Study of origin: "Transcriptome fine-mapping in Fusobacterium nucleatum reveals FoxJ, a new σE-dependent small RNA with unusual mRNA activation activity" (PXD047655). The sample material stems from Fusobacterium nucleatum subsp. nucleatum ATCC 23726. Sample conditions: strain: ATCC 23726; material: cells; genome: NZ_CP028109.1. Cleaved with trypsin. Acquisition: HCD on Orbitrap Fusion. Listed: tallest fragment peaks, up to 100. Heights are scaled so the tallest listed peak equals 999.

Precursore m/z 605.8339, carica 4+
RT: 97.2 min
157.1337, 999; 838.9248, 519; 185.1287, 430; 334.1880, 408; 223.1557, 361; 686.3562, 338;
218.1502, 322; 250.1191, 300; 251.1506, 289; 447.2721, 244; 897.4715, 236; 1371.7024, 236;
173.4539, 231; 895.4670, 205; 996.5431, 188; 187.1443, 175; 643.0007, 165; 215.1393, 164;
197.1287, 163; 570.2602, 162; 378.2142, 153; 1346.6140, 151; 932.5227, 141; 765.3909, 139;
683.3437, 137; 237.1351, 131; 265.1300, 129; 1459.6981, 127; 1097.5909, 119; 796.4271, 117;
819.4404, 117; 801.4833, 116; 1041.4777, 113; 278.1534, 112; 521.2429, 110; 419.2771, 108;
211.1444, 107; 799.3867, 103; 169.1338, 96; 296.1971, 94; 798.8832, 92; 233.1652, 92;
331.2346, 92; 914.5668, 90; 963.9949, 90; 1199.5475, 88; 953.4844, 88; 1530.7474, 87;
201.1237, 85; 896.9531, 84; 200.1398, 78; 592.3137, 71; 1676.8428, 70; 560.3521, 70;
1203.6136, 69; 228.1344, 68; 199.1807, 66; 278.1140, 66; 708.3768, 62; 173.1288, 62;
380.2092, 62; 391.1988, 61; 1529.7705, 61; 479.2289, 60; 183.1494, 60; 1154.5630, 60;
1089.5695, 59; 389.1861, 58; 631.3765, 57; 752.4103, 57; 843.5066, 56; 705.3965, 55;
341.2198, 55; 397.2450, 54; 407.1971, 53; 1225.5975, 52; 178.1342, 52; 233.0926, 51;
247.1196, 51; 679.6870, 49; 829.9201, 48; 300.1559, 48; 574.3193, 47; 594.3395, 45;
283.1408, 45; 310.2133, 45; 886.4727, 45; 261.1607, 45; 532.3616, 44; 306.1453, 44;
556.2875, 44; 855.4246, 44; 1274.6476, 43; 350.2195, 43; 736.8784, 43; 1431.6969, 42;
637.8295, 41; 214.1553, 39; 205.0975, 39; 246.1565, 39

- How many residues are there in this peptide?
  22 residues.

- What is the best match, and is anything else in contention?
  AIIPVHIFGTPANMDRINEIAK (99%)

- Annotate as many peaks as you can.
  157.1337 a2, 185.1287 b2, 200.1398 y2-H2O, 201.1237 y2-NH3, 218.1502 y2, 283.1408 internal-PAN, 306.1453 internal-FGT, 310.2133 internal-IPV, 331.2346 y3, 334.1880 internal-PVH, 350.2195 internal-VHI, 447.2721 internal-IPVH, 574.3193 y5, 594.3395 internal-PVHIF, 637.8295 y11++, 643.0007 y17+++, 686.3562 y12++, 708.3768 y19+++, 736.8784 y13++, 765.3909 y14++, 829.9201 y15-H2O++, 838.9248 y15++, 843.5066 y7, 895.4670 y16++, 963.9949 y17++, 1089.5695 y9, 1203.6136 y10, 1274.6476 y11, 1371.7024 y12, 1529.7705 y14, 1676.8428 y15
Probably co-isolated: ITVTLIYEMK/2 at m/z 605.84, with 215.1393 b2, 278.1534 y2, 407.1971 y3, 570.2602 y4, 683.3437 y5, 796.4271 y6, 897.4715 y7, 996.5431 y8, 1097.5909 y9